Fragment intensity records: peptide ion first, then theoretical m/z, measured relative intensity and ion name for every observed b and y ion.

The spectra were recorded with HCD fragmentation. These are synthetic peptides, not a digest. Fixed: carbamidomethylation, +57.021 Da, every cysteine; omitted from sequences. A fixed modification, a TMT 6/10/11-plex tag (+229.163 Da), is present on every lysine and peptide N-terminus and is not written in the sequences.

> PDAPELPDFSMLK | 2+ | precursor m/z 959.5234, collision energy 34
(1542.771, 2) "b12"
(1476.797, 10) "y11"
(1429.687, 2) "b11"
(1405.760, 15) "y10"
(1308.707, 2) "y9"
(1298.647, 2) "b10"
(1211.615, 1) "b9"
(1179.665, 7) "y8"
(1066.580, 29) "y7"
(1064.546, 14) "b8"
(969.528, 1) "y6"
(854.501, 28) "y5"
(852.466, 32) "b6"
(739.382, 23) "b5"
(707.432, 8) "y4"
(703.384, 1) "y10++"
(620.400, 7) "y3"
(610.340, 2) "b4"
(513.287, 46) "b3"
(489.360, 12) "y2"
(442.250, 100) "b2"
(376.276, 27) "y1"

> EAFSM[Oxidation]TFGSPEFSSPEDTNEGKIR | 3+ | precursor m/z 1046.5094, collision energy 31
(1934.966, 5) "y15"
(1837.913, 1) "y14"
(1750.783, 3) "b14"
(1708.870, 5) "y13"
(1663.751, 3) "b13"
(1576.719, 2) "b12"
(1561.802, 16) "y12"
(1482.205, 7) "b23++"
(1474.770, 14) "y11"
(1429.651, 9) "b11"
(1425.663, 2) "b22++"
(1390.158, 4) "y23++"
(1387.738, 52) "y10"
(1354.639, 3) "y22++"
(1290.685, 4) "y9"
(1281.105, 6) "y21++"
(1237.589, 3) "y20++"
(1203.555, 51) "b9"
(1164.071, 12) "y19++"
(1161.642, 8) "y8"
(1116.523, 14) "b8"
(1113.547, 23) "y18++"
(1059.502, 19) "b7"
(1040.013, 20) "y17++"
(1011.503, 14) "y16++"
(967.987, 68) "y15++"
(945.568, 6) "y6"
(919.460, 2) "y14++"
(912.433, 19) "b6"
(854.939, 28) "y13++"
(831.525, 3) "y5"
(811.386, 13) "b5"
(781.405, 16) "y12++"
(737.889, 25) "y11++"
(702.482, 11) "y4"
(694.373, 58) "y10++"
(664.350, 15) "b4"
(581.325, 18) "y8++"
(577.318, 24) "b3"
(523.811, 100) "y7++"
(473.288, 2) "y6++"
(430.250, 18) "b2"
(416.266, 3) "y5++"
(359.213, 20) "b1"
(351.745, 31) "y4++"
(323.234, 1) "y3++"
(288.203, 3) "y2"
(175.119, 19) "y1"

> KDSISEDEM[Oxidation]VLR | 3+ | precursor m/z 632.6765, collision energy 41
(1362.715, 2) "b8"
(1233.673, 2) "b7"
(902.571, 2) "b4"
(861.455, 1) "b11++"
(789.487, 3) "b3"
(755.379, 3) "b9++"
(702.455, 4) "b2"
(681.861, 58) "b8++"
(663.349, 2) "y5"
(617.340, 92) "b7++"
(587.428, 1) "b1"
(559.827, 18) "b6++"
(534.307, 1) "y4"
(495.305, 12) "b5++"
(451.789, 16) "b4++"
(395.247, 33) "b3++"
(387.271, 8) "y3"
(351.731, 100) "b2++"
(294.218, 6) "b1++"
(288.203, 8) "y2"
(175.119, 57) "y1"

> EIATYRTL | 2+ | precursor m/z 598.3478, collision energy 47
(837.483, 16) "y7"
(807.445, 9) "b5"
(724.399, 20) "y6"
(644.382, 44) "b4"
(543.334, 76) "b3"
(532.801, 6) "b7++"
(472.297, 65) "b2"
(389.251, 12) "y3"
(359.213, 100) "b1"
(132.102, 12) "y1"

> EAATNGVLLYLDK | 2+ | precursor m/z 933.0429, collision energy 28
(1506.873, 8) "y12"
(1489.810, 29) "b12"
(1435.836, 7) "y11"
(1374.783, 9) "b11"
(1364.799, 11) "y10"
(1263.751, 10) "y9"
(1261.699, 12) "b10"
(1149.708, 12) "y8"
(1098.636, 26) "b9"
(1092.687, 3) "y7"
(993.618, 27) "y6"
(985.552, 28) "b8"
(880.534, 22) "y5"
(872.468, 38) "b7"
(773.399, 13) "b6"
(767.450, 36) "y4"
(716.378, 17) "b5"
(604.387, 23) "y3"
(602.335, 17) "b4"
(501.287, 25) "b3"
(491.303, 23) "y2"
(430.250, 21) "b2"
(376.276, 100) "y1"
(359.213, 23) "b1"

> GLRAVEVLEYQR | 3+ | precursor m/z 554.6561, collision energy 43
(1196.720, 6) "b9"
(1106.584, 9) "y9"
(1067.677, 3) "b8"
(1035.547, 8) "y8"
(954.593, 9) "b7"
(936.479, 19) "y7"
(855.525, 13) "b6"
(807.436, 28) "y6"
(744.425, 6) "b11++"
(726.482, 2) "b5"
(708.367, 38) "y5"
(688.388, 2) "y11++"
(680.395, 6) "b10++"
(631.846, 2) "y10++"
(598.864, 67) "b9++"
(595.283, 33) "y4"
(556.377, 2) "b3"
(534.342, 53) "b8++"
(477.800, 58) "b7++"
(466.241, 53) "y3"
(428.266, 100) "b6++"
(400.276, 21) "b2"
(363.745, 8) "b5++"
(314.211, 8) "b4++"
(303.178, 11) "y2"
(287.192, 13) "b1"
(278.692, 40) "b3++"
(175.119, 94) "y1"

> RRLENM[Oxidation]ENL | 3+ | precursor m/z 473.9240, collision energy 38
(644.835, 53) "b8++"
(587.814, 59) "b7++"
(523.292, 38) "b6++"
(449.775, 100) "b5++"
(392.753, 56) "b4++"
(386.271, 3) "b1"
(328.232, 3) "b3++"
(271.690, 12) "b2++"
(246.145, 9) "y2"
(132.102, 53) "y1"

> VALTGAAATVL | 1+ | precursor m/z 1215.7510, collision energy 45
(813.503, 4) "b7"
(742.466, 13) "b6"
(671.429, 23) "b5"
(614.407, 14) "b4"
(513.360, 30) "b3"
(400.276, 93) "b2"
(329.239, 100) "b1"

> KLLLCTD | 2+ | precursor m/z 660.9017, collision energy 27
(1086.711, 4) "b5"
(926.680, 17) "b4"
(813.596, 12) "b3"
(734.375, 3) "y6"
(700.512, 6) "b2"
(594.383, 100) "b6++"
(587.428, 13) "b1"
(543.859, 99) "b5++"
(508.207, 6) "y4"
(463.844, 62) "b4++"
(395.123, 25) "y3"
(235.092, 11) "y2"
(134.045, 1) "y1"

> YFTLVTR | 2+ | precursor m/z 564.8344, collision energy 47
(853.502, 3) "b5"
(754.434, 23) "b4"
(736.435, 15) "y6"
(641.350, 85) "b3"
(589.367, 7) "y5"
(540.302, 59) "b2"
(488.319, 10) "y4"
(393.234, 63) "b1"
(375.235, 10) "y3"
(276.167, 19) "y2"
(175.119, 100) "y1"